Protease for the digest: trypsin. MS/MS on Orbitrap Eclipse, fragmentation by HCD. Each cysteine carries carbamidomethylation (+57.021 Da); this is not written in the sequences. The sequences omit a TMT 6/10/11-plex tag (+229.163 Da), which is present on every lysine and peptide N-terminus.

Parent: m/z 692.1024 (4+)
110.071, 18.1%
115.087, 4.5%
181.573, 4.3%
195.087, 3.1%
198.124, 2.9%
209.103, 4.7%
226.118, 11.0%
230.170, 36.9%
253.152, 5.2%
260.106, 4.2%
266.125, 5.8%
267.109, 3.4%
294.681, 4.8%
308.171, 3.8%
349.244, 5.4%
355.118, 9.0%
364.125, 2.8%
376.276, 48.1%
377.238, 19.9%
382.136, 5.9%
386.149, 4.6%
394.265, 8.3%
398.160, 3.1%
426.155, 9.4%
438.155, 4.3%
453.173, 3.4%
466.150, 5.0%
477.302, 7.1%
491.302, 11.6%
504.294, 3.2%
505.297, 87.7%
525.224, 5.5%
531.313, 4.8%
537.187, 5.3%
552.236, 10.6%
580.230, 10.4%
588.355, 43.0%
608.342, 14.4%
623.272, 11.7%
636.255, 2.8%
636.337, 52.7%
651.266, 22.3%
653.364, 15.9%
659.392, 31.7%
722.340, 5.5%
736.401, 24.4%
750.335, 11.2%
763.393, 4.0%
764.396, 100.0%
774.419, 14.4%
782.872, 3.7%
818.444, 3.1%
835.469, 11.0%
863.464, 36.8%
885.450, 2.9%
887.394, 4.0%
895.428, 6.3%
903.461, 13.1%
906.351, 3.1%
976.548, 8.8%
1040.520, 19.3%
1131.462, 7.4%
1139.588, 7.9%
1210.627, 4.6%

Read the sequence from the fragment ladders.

Precursor m/z 692.1024, charge 4+, neutral mass 2764.380 Da.

y series, reading in from the C-terminus, initial value water plus a proton (19.018):
y1 376.276: +357.258 = K(+229.16)
y2 491.302: +115.026 = D
y3 588.355: +97.053 = P
y4 659.392: +71.037 = A
y5 774.419: +115.027 = D
y6 903.461: +129.042 = E
y7 1040.520: +137.059 = H
y8 1139.588: +99.068 = V
y9 1210.627: +71.039 = A
What is left from the last y ion to MH+: 1554.76 = a gap that this step does not resolve

The b-ion series, read from the N-terminus, with a start of 1.007 (one proton):
b1 377.238: +376.231 = F with the terminal +229.16
b2 505.297: +128.059 = Q
b3 636.337: +131.040 = M
b4 764.396: +128.059 = Q
b5 863.464: +99.068 = V
b6 976.548: +113.084 = L/I

Between the cleavages of b 976.548 and y 1210.627, by the precursor mass: 579.22 = a gap that this step does not resolve

The steps fix FQMQVL[579.22]AVHEDAPDK, where a mass stands for residues that they leave open. Read L as L or I.

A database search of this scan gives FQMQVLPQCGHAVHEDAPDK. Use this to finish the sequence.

- PQC[Carbamidomethyl]GH: calculated 579.222, observed 579.22
Total: 2764.383 Da calculated, 2764.380 Da from the precursor.

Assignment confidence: very high, 99%
Peak assignments:
y1+ 376.276
y2+ 491.302
y3+ 588.355
y3++ 294.681
y4+ 659.392
y5+ 774.419
y6+ 903.461
y7+ 1040.520
y8+ 1139.588
y9+ 1210.627
y12++ 782.872
y14++ 895.428
b1+ 377.238
b2+ 505.297
b3+ 636.337
b4+ 764.396
b5+ 863.464
b6+ 976.548
y6-H2O+ 885.450
a1+ 349.244
a2+ 477.302
a3+ 608.342
a4+ 736.401
a5+ 835.469
internal GH 195.087
internal PQ-CO 198.124
internal HA 209.103
internal PQ 226.118
internal QM 260.106
internal GHA 266.125
internal HE 267.109
internal HAV 308.171
internal CGH 355.118
internal HED-H2O 364.125
internal HED 382.136
internal PQC 386.149
internal CGHA 426.155
internal HEDA 453.173
internal PQCGH 580.230
internal PQCGHA 651.266
imm. H 110.071
cleaved tag 230.170